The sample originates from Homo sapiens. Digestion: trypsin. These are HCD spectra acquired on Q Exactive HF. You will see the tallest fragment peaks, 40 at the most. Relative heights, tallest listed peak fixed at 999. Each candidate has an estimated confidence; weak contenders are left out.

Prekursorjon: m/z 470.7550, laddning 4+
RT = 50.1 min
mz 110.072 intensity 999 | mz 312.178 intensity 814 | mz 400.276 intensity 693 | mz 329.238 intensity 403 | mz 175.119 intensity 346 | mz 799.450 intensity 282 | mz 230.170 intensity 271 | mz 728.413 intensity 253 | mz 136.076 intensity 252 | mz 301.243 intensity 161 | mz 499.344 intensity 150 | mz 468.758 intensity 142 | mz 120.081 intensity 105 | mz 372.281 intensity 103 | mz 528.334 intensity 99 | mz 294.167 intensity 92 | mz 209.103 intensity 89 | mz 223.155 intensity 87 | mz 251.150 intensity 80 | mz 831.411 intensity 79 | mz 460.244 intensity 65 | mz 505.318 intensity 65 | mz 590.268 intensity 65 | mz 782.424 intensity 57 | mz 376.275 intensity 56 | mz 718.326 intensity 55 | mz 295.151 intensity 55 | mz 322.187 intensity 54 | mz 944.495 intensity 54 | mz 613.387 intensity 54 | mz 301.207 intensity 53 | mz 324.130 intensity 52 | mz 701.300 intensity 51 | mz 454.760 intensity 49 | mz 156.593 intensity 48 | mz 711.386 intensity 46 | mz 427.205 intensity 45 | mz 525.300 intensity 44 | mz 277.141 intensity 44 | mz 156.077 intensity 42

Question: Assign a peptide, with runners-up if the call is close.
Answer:
* (tmt)-VAVNDAHLLQYN(deam)HR (99%)

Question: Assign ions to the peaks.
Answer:
- 175.12: y(1)
- 312.18: y(2)
- 156.59: y(2)²⁺
- 427.21: y(3)
- 590.27: y(4)
- 718.33: y(5)
- 831.41: y(6)
- 944.50: y(7)
- 329.24: b(1)
- 400.28: b(2)
- 499.34: b(3)
- 613.39: b(4)
- 728.41: b(5)
- 799.45: b(6)
- 468.76: b(7)²⁺
- 525.30: b(8)²⁺
- 294.17: y(2)-H2O
- 295.15: y(2)-NH3
- 701.30: y(5)-NH3
- 711.39: b(5)-NH3
- 782.42: b(6)-NH3
- 460.24: b(7)-NH3²⁺
- 301.24: a(1)
- 372.28: a(2)
- 209.10: int. AH
- 223.16: int. HL-CO
- 251.15: int. HL
- 322.19: int. AHL
- 324.13: int. DAH
- 110.07: immonium H
- 136.08: immonium Y
- 230.17: tag ion